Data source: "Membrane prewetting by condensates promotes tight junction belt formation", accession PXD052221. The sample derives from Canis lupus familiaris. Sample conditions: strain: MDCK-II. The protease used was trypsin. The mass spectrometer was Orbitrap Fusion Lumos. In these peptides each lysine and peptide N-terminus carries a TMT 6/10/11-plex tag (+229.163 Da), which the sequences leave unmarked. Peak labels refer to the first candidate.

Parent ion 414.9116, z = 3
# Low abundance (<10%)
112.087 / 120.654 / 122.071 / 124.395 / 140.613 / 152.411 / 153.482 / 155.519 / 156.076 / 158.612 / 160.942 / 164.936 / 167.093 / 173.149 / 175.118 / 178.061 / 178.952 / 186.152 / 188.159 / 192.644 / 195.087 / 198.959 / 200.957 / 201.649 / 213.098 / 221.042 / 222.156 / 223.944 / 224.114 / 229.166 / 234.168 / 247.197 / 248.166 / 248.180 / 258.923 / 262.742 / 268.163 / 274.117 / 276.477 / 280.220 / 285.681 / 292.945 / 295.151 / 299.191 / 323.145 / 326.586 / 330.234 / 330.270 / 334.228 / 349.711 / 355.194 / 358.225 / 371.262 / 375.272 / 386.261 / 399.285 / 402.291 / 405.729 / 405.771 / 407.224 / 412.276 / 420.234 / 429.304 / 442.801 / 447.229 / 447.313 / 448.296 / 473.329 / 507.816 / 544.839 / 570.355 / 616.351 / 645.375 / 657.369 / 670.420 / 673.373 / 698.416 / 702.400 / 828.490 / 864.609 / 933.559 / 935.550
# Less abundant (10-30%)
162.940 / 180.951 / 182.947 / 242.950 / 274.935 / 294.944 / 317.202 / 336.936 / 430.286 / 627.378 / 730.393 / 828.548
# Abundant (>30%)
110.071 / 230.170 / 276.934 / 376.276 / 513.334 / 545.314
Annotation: 376.276 is y1 +K, 513.334 is y2 +H, 570.355 is y3 +G, 285.681 is y3++, 627.378 is y4 +G, 698.416 is y5 +A, 349.711 is y5++, 407.224 is y6++ +N(deam), 317.202 is b1 +S, 430.286 is b2 +I, 545.314 is b3 +N(deam), 616.351 is b4 +A, 673.373 is b5 +G, 730.393 is b6 +G, 412.276 is b2-H2O, 402.291 is a2, 645.375 is a5, 702.400 is a6, 323.145 is internal AGGH, 110.071 is Imm-H, 230.170 is tag ion
Top hit: SIN(deam)AGGHK - 0.99
Molecular formula: C48[13C]8H93N13[15N]2O16 | Monoisotopic mass: 1241.7134 Da | Precursor mass error: -0.3 ppm | Bond coverage: 7 of 7 | Measured neutral mass: 1241.713 Da | Order taken from the database: none